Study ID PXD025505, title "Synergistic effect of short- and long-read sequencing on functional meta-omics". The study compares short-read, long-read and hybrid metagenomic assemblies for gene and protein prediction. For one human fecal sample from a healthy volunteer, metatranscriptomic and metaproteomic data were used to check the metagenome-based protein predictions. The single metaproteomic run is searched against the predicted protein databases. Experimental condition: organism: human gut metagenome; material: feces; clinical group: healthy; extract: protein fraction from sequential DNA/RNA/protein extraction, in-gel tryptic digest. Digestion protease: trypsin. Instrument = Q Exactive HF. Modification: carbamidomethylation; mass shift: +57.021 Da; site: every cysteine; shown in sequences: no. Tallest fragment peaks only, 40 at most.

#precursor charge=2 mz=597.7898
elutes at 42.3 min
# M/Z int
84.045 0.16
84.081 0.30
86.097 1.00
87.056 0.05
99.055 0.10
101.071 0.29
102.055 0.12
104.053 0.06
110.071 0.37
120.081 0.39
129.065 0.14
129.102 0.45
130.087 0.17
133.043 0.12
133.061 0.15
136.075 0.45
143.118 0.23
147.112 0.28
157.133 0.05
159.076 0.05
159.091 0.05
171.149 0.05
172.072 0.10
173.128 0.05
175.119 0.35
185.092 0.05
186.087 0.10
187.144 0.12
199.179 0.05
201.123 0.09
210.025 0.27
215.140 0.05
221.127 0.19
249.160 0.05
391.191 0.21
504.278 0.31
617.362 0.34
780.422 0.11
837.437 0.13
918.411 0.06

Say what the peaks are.
175.12 -> y1, 391.19 -> y3, 504.28 -> y4, 617.36 -> y5, 780.42 -> y6, 837.44 -> y7, 129.07 -> b2, 101.07 -> a2, 172.07 -> NG internal, 187.14 -> LT-CO internal, 215.14 -> LT internal, 86.10 -> imm(L/I), 87.06 -> imm(N), 136.08 -> imm(Y)

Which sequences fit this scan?
GADNGYLLTDR, firm, 99%

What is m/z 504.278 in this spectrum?
For m/z 504.278, the assignment is y4: the last 4 residues (LTDR), charge 1+.

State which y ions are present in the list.
y1, y3, y4, y5, y6 and y7.

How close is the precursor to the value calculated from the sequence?
Compared with the calculated m/z (597.7911), the error amounts to -2.2 ppm.

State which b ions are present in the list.
b2.